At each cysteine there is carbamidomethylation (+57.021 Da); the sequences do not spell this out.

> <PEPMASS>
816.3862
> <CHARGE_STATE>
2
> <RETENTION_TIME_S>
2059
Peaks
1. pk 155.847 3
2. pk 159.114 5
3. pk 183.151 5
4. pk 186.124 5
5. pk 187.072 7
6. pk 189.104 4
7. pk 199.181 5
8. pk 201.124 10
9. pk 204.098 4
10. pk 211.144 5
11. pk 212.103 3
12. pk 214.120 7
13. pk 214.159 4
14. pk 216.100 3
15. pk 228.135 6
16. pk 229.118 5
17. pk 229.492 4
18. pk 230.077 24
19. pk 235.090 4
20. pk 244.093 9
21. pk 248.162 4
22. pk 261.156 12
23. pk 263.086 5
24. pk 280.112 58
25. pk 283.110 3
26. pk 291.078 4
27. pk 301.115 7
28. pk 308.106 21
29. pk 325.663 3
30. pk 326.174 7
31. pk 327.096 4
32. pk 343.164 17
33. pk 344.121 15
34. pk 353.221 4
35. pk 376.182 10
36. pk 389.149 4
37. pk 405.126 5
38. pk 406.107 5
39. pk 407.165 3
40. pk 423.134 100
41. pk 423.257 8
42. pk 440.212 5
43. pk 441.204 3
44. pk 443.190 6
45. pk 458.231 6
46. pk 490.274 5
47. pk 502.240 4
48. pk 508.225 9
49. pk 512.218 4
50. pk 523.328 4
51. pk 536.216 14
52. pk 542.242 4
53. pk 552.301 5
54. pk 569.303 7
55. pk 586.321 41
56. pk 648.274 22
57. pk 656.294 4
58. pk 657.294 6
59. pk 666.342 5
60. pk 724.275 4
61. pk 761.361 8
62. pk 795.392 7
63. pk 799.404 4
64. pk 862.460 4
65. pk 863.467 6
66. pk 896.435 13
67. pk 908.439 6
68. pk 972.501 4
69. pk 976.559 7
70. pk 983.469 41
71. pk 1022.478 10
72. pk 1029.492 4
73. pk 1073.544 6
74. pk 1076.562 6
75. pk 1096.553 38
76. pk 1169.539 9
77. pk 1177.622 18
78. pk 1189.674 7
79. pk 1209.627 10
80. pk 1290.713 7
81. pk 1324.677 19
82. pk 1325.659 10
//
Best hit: CFDILSTENEYIK - 99%
Mods: only the fixed ones
Formula: C72H110N16O25S
Theoretical neutral mass: 1630.7549 Da
Error: +1.8 ppm
Share of listed intensity explained: 47%
Cleavages seen: 9 of 12
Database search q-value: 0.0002
Order not fixed by the main ion series: C1-F2, Y11-K13
Peak assignments:
423.134,b3
280.112,a2
983.469,y8
1096.553,y9
308.106,b2
1324.677,y11
536.216,b4
896.435,y7
201.124,internal LS
1209.627,y10
508.225,a4
244.093,internal EN
423.257,y3
795.392,y6
440.212,y7-NH3²⁺
552.301,y4
666.342,y5
229.118,internal DI
405.126,b3-H2O
216.100,internal EN-CO
Probably mixed in: DNNVNVIYIPLDNK/2 at m/z 815.93, with b2 230.077, y2 261.156, b3 344.121, y3 376.182, b4 443.190, y5 586.321, y7 862.460

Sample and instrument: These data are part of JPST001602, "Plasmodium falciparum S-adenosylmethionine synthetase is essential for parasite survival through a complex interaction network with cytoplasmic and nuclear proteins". Sample conditions: organism: Plasmodium falciparum; strain: NF54; extract: streptavidin pull-down of biotinylated proteins; method: nanoLC-MS/MS Orbitrap Exploris 480 DDA positive mode. The protease here was trypsin. The fragments were produced by HCD.